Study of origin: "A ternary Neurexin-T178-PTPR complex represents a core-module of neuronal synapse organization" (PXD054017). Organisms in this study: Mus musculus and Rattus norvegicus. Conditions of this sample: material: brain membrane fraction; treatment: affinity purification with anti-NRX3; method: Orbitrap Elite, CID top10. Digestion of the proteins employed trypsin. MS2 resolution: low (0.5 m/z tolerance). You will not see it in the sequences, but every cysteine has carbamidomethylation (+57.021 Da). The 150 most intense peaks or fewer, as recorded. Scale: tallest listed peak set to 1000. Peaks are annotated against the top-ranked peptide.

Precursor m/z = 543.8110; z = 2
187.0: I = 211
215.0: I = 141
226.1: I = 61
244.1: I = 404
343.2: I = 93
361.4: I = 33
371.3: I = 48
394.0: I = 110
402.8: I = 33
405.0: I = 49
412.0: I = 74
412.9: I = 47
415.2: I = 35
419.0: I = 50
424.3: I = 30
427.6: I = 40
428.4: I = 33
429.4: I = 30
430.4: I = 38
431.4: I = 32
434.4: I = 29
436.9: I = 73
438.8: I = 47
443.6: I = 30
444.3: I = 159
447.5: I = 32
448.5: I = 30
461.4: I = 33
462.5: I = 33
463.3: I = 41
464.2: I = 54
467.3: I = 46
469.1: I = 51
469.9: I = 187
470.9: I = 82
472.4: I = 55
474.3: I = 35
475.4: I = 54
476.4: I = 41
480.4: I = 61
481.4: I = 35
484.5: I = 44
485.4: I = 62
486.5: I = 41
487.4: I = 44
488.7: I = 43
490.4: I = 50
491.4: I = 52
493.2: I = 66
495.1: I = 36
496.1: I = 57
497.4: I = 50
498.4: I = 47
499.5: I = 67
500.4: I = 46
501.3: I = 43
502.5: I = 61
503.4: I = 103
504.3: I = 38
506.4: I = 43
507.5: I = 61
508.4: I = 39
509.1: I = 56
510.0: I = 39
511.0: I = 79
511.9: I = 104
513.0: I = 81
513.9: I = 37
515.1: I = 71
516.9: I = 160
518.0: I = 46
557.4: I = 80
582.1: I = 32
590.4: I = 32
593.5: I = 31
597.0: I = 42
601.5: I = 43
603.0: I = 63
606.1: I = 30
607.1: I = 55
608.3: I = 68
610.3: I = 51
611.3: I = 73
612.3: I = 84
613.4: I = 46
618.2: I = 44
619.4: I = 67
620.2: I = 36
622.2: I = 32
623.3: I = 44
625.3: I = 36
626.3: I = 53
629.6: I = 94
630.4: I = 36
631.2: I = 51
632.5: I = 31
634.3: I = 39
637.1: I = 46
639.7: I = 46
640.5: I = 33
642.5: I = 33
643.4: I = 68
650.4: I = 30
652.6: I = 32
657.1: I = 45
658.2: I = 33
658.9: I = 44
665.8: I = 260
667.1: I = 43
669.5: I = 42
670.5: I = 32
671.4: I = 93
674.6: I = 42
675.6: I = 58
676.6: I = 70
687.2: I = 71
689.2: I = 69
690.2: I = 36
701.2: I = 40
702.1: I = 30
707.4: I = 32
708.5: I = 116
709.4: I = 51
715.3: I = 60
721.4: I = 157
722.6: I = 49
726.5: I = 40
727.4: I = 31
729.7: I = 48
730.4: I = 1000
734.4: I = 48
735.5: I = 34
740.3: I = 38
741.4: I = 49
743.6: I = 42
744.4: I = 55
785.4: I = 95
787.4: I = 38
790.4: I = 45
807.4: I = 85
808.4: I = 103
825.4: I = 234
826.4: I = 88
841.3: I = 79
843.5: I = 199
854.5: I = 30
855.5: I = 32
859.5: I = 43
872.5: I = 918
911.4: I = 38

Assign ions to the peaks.
872.5 y8
244.1 y2
825.4 b8-H2O
187.0 a2
843.5 b8
444.3 y4
215.0 b2
785.4 y7
671.4 y6
343.2 y3
557.4 y5
643.4 b6
744.4 b7

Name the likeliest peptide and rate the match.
{"TLSNNITVPK": "99%"}

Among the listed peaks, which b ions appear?
b2, b6, b7 and b8.

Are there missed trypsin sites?
The peptide contains none.